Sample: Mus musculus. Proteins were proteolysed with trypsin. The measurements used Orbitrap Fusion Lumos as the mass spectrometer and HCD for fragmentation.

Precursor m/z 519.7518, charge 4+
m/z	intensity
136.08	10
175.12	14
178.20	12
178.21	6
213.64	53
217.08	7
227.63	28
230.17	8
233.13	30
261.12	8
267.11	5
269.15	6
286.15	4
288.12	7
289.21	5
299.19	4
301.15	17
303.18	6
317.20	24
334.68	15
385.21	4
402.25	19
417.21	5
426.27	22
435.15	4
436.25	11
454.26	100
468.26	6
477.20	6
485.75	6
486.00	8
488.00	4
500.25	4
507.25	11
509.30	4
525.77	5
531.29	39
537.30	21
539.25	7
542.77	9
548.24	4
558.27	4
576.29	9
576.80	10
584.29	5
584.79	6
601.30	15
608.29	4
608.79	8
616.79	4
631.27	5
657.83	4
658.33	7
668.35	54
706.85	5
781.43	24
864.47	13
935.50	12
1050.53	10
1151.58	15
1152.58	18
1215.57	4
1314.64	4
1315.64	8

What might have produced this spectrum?
(tmt)-SHM(ox)PYTDAM(ox)IHEVQR - 99%

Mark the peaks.
175.12 y1 | 303.18 y2 | 402.25 y3 | 531.29 y4 | 668.35 y5 | 334.68 y5^2 | 781.43 y6 | 500.25 y8^2 | 1215.57 y10 | 608.29 y10^2 | 317.20 b1 | 454.26 b2 | 227.63 b2^2 | 601.30 b3 | 301.15 b3^2 | 539.25 b7^2 | 286.15 y2-17 | 864.47 y7-64 | 935.50 y8-64 | 468.26 y8-64^2 | 1050.53 y9-64 | 1151.58 y10-64 | 576.29 y10-64^2 | 1314.64 y11-64 | 436.25 b2-18 | 537.30 b3-64 | 289.21 a1 | 426.27 a2 | 217.08 int TD | 233.13 int PY-28 | 261.12 int PY | 267.11 int HE | 288.12 int TDA | 435.15 int TDAM(ox) | 477.20 int PYTD | 548.24 int PYTDA | 136.08 imm. Y | 230.17 cleaved tag | 576.80 y10-64^2 isotope | 1152.58 y10-64 isotope

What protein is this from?
Cytochrome P450 2C50 (Cyp2c50, Q91X77), residues 343 to 357 (other genes whose proteins hold it: 1).

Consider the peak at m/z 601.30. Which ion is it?
At m/z 601.30 the ion is b3, which denotes the first 3 residues (SHM), charge 1+.

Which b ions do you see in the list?
b1, b2, b3 and b7.